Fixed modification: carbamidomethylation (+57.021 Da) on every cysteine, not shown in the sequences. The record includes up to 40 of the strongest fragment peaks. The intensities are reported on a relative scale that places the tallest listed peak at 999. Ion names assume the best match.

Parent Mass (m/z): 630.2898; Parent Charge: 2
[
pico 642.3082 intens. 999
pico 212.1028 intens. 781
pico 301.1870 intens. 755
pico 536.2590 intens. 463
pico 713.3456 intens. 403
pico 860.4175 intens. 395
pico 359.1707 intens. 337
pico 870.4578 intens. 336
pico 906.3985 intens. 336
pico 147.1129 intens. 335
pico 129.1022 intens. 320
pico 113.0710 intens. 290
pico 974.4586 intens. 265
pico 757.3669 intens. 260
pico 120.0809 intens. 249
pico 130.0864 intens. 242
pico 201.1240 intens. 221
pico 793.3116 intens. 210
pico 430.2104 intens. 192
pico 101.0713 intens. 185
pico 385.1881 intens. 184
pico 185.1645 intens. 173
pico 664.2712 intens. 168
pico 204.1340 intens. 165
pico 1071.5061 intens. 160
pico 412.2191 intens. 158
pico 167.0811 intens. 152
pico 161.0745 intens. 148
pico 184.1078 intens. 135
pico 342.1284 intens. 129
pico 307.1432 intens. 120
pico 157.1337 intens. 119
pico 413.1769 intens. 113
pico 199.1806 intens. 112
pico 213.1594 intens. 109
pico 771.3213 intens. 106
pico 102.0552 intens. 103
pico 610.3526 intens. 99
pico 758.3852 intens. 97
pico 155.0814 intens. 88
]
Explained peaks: {"y1 +K": 147.1129, "y2 +G": 204.1340, "y3 +P": 301.1870, "y6 +PDE": 642.3082, "y7 +A": 713.3456, "y8 +F": 860.4175, "y9 +N": 974.4586, "y10 +P": 1071.5061, "y10^2": 536.2590, "y1-H2O": 129.1022, "y1-NH3": 130.0864, "y4-H2O": 412.2191, "a2": 161.0745, "int(PG)": 155.0814, "int(PN-CO)": 184.1078, "int(PN)": 212.1028, "int(PDE)": 342.1284, "int(PNF)": 359.1707, "int(PNFA)": 430.2104, "imm E": 102.0552, "imm F": 120.0809}
Sequence: GMPNFAPDEPGK
Conf.: near certain, 99%
Modified residues: none
Elemental formula: C55H82N14O18S
Precursor mass error: -0.1 ppm
Observed mass: 1258.565 Da
Residues the ladder does not order: G1-M2, P7-E9

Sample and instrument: Sample source (organism): Homo sapiens. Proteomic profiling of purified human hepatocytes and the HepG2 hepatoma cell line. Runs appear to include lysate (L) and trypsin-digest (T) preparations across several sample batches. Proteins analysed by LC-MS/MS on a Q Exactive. Fragmentation = HCD.